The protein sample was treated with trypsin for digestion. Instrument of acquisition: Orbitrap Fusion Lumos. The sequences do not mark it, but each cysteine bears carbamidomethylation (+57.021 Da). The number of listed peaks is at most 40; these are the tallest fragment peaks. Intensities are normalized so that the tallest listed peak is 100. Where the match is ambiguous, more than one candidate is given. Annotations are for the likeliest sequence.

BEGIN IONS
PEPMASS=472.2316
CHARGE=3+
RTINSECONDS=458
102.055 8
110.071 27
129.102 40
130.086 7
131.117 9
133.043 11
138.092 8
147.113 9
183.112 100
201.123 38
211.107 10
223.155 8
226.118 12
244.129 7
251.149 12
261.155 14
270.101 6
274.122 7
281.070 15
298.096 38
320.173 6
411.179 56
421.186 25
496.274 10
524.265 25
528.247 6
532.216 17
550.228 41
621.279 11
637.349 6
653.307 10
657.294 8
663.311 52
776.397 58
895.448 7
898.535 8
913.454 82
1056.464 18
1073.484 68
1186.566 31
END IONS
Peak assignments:
y1: 147.113
y2: 261.155
y3: 421.186
y4: 550.228
y5: 663.311
y6: 776.397
y7: 913.454
y8: 1073.484
y9: 1186.566
y1-H2O: 129.102
y1-NH3: 130.086
y2-NH3: 244.129
y4-H2O: 532.216
y7-H2O: 895.448
y8-NH3: 1056.464
b2-H2O: 211.107
b5-H2O: 621.279
a1: 102.055
a2: 201.123
HL-CO internal: 223.155
HL internal: 251.149
CH-CO internal: 270.101
LC internal: 274.122
CH internal: 298.096
LCH internal: 411.179
LCHL internal: 524.265
imm(H): 110.071
imm(C(cam)): 133.043
Candidates, best first:
1) EVLCHLIECNK [99%]
Mods: only the fixed ones | Elemental formula: C59H99N17O19S2 | Theoretical neutral mass: 1413.6745 Da | Share of listed intensity explained: 79% | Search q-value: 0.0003 | Neutral mass: 1413.673 Da | Order taken from the database: E1-V2